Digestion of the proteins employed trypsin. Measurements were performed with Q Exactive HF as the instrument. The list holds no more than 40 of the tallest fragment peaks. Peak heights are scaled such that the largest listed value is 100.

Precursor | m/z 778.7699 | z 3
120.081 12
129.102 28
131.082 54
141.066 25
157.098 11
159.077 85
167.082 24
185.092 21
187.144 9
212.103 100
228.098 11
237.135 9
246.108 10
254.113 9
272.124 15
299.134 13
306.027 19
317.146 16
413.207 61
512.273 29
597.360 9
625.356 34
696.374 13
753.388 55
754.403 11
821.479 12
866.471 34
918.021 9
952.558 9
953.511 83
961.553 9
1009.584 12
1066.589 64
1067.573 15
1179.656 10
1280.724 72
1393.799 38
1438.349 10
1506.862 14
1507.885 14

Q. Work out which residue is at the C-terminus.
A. K, that is, lysine.

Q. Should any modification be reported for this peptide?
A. None.

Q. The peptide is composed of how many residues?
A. 23 residues.

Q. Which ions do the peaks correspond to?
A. {"b3-H2O": 212.10, "b2": 159.08, "y9": 953.51, "y12": 1280.72, "y10": 1066.59, "internal PSLD": 413.21, "y7": 753.39, "a2": 131.08, "y13": 1393.80, "y8": 866.47, "internal PSLDVL": 625.36, "internal PSLDV": 512.27, "y1-H2O": 129.10, "b2-H2O": 141.07, "internal SP-H2O": 167.08, "internal SP": 185.09, "b4": 317.15, "internal SPS": 272.12, "y14": 1506.86, "y6": 696.37, "b4-H2O": 299.13, "y19^2+": 1009.58, "internal SAS-H2O": 228.10, "internal SP-CO": 157.10, "internal SAS": 246.11, "y11": 1179.66, "internal SPS-H2O": 254.11, "y18-NH3^2+": 952.56}

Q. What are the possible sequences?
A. ASASPSLDVLITLLSLGSNGYKK [99%]

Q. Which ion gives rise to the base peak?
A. At m/z 212.103 the ion is b3-H2O, which denotes the first 3 residues (ASA), charge 1+ after loss of water.

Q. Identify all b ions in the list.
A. b2 and b4.

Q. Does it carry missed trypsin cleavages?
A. Yes; the enzyme missed 1, after K22.